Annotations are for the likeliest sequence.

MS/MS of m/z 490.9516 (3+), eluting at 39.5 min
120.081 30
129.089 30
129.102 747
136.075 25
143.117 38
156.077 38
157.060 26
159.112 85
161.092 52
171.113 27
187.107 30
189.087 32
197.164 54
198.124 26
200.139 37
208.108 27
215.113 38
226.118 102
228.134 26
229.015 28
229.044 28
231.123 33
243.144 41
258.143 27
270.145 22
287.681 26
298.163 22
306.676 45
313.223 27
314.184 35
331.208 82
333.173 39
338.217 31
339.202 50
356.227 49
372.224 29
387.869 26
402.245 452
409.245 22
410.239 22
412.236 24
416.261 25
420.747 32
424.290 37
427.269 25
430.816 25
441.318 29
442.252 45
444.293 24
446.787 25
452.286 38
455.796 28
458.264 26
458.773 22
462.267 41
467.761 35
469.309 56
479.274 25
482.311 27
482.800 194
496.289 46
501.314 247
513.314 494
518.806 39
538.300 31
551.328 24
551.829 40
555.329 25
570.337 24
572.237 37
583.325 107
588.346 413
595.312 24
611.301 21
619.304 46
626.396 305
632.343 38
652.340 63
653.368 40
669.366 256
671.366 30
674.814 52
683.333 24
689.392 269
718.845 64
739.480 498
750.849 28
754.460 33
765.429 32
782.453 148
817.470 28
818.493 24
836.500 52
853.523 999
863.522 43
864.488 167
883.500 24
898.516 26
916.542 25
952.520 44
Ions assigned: b2 200.14; y2-17 215.11; int(GGL) 228.13; int(SVA) 258.14; b6-17(2+) 298.16; b6(2+) 306.68; b3 313.22; y3-17 314.18; y3 331.21; y4 402.25; b4-17 410.24; b4 427.27; b9(2+) 442.25; y5 501.31; b5-17 538.30; b5 555.33; y6-18 570.34; y6 588.35; b6-17 595.31; b7-17 652.34; b7 669.37; y7 689.39; a8 754.46; b8-17 765.43; b8 782.45; b9 883.50; y10-18 898.52; b10-18 952.52
Top hit: KAINQGGLTSVAVRG
Confidence: 99%
Elemental formula: C62H111N21O20
Calculated mass: 1469.8314 Da
Share of listed intensity explained: 31%
Cleavages seen: 11 of 14
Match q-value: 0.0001
Protein match: Proteasome subunit alpha type-6 (PSMA6, P60900)
Protein positions: 30-44
Species: Homo sapiens
Observed mass: 1469.833 Da
Stretches of unproven order: K1-A2, V13-G15

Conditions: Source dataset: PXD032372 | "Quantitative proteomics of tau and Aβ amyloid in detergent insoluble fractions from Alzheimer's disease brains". Sample origin: Homo sapiens. Sample conditions: material: frontal cortex; clinical group: Alzheimer's disease. The peptides result from digestion with Lys-N. Fragmentation was carried out by HCD, with Orbitrap Eclipse as the instrument.